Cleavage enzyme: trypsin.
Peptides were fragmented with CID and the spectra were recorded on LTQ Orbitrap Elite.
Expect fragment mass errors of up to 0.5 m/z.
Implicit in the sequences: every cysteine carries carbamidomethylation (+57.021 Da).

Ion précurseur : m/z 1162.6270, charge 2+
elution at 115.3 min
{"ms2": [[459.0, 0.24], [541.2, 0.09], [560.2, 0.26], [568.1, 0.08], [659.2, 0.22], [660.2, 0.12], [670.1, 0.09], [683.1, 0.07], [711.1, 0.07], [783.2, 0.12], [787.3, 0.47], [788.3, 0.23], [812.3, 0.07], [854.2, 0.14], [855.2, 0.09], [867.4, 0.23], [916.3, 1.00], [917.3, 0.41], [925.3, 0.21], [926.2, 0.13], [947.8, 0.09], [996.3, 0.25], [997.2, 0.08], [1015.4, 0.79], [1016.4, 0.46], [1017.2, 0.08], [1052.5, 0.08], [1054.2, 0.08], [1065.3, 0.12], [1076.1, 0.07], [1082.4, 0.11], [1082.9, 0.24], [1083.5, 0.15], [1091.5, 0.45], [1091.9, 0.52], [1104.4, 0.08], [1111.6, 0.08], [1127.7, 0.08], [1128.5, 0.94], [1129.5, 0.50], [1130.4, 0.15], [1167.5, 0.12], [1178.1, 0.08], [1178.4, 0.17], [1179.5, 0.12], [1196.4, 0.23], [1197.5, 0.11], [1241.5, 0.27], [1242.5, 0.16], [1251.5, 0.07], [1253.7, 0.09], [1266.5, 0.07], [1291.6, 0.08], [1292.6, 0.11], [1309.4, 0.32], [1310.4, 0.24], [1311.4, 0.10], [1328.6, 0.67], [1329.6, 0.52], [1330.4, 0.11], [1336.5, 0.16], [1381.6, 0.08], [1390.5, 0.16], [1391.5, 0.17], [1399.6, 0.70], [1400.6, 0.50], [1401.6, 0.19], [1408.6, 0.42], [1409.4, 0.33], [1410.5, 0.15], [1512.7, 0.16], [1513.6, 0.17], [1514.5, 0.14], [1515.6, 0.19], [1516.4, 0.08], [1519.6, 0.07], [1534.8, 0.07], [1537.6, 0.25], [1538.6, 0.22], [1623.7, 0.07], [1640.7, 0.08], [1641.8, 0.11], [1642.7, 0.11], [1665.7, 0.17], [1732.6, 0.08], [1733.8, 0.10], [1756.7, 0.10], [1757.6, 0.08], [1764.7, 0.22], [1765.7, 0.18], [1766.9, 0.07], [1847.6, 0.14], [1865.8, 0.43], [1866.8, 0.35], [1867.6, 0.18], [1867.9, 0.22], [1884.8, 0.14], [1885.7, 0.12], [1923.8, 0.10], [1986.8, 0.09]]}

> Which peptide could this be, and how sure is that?
AAPVTGADEIASLLVEQVTGQVR - confident

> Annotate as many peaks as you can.
  916.3 y8
  1128.5 y10
  1015.4 y9
  1399.6 y13
  1328.6 y12
  1329.6 y12 13C
  1091.9 y21^2
  1400.6 y13 13C
  1129.5 y10 13C
  787.3 y7
  1016.4 y9 13C
  1865.8 b19
  1408.6 b15
  917.3 y8 13C
  1866.8 b19 13C
  1409.4 b15 13C
  1309.4 b14
  1241.5 y11
  560.2 y5
  1537.6 b16
  996.3 b11
  1310.4 b14 13C
  459.0 y4
  1196.4 b13
  788.3 y7 13C
  1764.7 b18
  1538.6 b16 13C
  659.2 y6
  925.3 b10
  1765.7 b18 13C
  1178.4 b13-18
  1665.7 b17
  1513.6 y14 13C
  1242.5 y11 13C
  1512.7 y14
  1390.5 b15-18
  1083.5 b12
  1884.8 y18
  926.2 b10 13C
  1179.5 b13-18 13C
  660.2 y6 13C
  1065.3 b12-18
  1885.7 y18 13C
  1641.8 y15
  1197.5 b13 13C
  1642.7 y15 13C
  1756.7 y16
  997.2 b11 13C
  1291.6 b14-18
  1381.6 y13-18
  1757.6 y16 13C
  568.1 b7
  1623.7 y15-18
  683.1 b8
  1519.6 b16-18
  812.3 b9